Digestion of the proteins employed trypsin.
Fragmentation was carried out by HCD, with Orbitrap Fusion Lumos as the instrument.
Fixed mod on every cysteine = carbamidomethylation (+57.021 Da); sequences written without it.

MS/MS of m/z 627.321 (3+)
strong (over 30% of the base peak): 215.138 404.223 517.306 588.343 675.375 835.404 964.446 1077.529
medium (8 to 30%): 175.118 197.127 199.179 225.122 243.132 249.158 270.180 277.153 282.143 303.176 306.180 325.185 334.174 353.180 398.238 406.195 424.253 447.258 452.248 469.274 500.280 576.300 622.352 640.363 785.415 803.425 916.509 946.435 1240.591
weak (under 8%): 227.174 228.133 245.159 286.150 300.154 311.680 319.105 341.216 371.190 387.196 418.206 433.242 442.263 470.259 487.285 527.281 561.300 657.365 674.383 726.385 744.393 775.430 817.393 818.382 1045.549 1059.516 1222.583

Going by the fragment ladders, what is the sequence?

The neutral mass is 1878.941 Da for the 3+ precursor at m/z 627.321.

y-ion series, C-terminus onward, starting at 19.018 (water plus a proton):
y1 175.118: +156.100 = R
y2 303.176: +128.058 = Q
y3 404.223: +101.047 = T
y4 517.306: +113.083 = L/I
y5 588.343: +71.037 = A
y6 675.375: +87.032 = S
y7 835.404: +160.029 = C(+57.02)
y8 964.446: +129.042 = E
y9 1077.529: +113.083 = L/I
y10 1240.591: +163.062 = Y
What is left from the last y ion to MH+: 639.36 = a gap (residues unknown)

b series, read from the N-terminus, starting from a proton (1.007):
b2 243.132: +242.125 = a gap that fits E + L/I, or K + N (order open)
b3 300.154: +57.022 = G
b4 371.190: +71.036 = A
b5 470.259: +99.069 = V
b? 640.363: +170.104 = a gap that fits A + V, or G + L/I (order open)
b? 803.425: +163.062 = Y
b? 916.509: +113.084 = L/I
b? 1045.549: +129.040 = E

These singly charged ions give only part of the sequence: {242.125}GAV{170.104}YLECSALTQR. Any L could be I.

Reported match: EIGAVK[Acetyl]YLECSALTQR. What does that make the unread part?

242.125 = EI (calculated 242.127)
170.104 = K[Acetyl] (calculated 170.106)
Calculated mass 1878.951 Da; observed 1878.941 Da.

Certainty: 90%
Peak identities: 175.118 [y1], 303.176 [y2], 404.223 [y3], 517.306 [y4], 588.343 [y5], 675.375 [y6], 835.404 [y7], 418.206 [y7++], 964.446 [y8], 1077.529 [y9], 1240.591 [y10], 243.132 [b2], 300.154 [b3], 371.190 [b4], 470.259 [b5], 640.363 [b6], 803.425 [b7], 916.509 [b8], 1045.549 [b9], 286.150 [y2-NH3], 387.196 [y3-NH3], 500.280 [y4-NH3], 657.365 [y6-H2O], 817.393 [y7-H2O], 818.382 [y7-NH3], 946.435 [y8-H2O], 1059.516 [y9-H2O], 1222.583 [y10-H2O], 225.122 [b2-H2O], 282.143 [b3-H2O], 353.180 [b4-H2O], 452.248 [b5-H2O], 622.352 [b6-H2O], 311.680 [b6-H2O++], 785.415 [b7-H2O], 215.138 [a2], 442.263 [a5], 775.430 [a7], 228.133 [internal GAV], 249.158 [internal YL-CO], 270.180 [internal VK[Acetyl]], 277.153 [internal YL], 306.180 [internal K[Acetyl]Y-CO], 319.105 [internal CSA], 334.174 [internal K[Acetyl]Y], 341.216 [internal AVK[Acetyl]], 398.238 [internal GAVK[Acetyl]], 406.195 [internal YLE], 433.242 [internal VK[Acetyl]Y], 447.258 [internal K[Acetyl]YL], 576.300 [internal K[Acetyl]YLE]